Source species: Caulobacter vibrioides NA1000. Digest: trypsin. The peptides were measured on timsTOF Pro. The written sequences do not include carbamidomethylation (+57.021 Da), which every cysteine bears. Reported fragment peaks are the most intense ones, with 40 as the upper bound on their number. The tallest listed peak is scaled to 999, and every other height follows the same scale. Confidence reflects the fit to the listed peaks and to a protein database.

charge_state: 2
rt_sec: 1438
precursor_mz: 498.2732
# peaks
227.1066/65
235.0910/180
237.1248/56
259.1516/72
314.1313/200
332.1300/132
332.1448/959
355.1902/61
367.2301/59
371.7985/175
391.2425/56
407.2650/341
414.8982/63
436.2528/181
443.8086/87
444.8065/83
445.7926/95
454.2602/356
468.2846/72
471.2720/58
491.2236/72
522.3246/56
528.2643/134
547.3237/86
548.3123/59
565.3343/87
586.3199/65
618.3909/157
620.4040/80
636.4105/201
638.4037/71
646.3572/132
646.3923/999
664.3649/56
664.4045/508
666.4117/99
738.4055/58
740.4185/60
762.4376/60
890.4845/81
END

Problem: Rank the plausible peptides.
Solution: EKPLPVPES, probability 0.99

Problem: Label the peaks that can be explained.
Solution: y2 = 235.0910 | y3-H2O = 314.1313 | y3 = 332.1448 | int. PLPV = 407.2650 | b4 = 468.2846 | y5 = 528.2643 | b5-H2O = 547.3237 | b5-NH3 = 548.3123 | b5 = 565.3343 | a6 = 636.4105 | b6-H2O = 646.3923 | b6 = 664.4045 | y7 = 738.4055 | b8 = 890.4845

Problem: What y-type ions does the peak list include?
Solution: y2, y3, y5 and y7.

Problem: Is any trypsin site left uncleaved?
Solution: No missed cleavages.

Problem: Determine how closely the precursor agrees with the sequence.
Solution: The theoretical value, m/z 498.2740, yields a relative error of -1.7 ppm.

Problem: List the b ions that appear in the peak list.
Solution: b4, b5, b6 and b8.